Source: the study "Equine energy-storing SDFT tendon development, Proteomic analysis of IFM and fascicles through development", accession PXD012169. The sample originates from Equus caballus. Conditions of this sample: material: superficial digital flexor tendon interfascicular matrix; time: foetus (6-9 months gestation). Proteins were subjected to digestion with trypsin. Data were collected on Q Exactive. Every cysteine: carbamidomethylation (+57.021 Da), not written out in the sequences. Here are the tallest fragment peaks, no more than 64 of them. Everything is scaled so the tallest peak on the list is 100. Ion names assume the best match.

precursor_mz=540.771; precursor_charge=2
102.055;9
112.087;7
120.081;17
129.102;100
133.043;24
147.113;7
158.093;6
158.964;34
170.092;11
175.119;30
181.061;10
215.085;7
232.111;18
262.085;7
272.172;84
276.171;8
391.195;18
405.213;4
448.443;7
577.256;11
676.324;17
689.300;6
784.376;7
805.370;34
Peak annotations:
175.119: y_1
391.195: y_3
577.256: y_5
676.324: y_6
805.370: y_7
276.171: b_2
405.213: b_3
158.093: y_1-NH3
102.055: imm. E
112.087: imm. R-NH3
120.081: imm. F
Possible peptides:
* FKEVADSER | very high
Chemical formula: C46H73N13O17
Theoretical neutral mass: 1079.5247 Da
Share of listed intensity explained: 33%
Observed mass: 1079.527 Da
Order taken from the database: F1-K2, A5-D6, S7-E8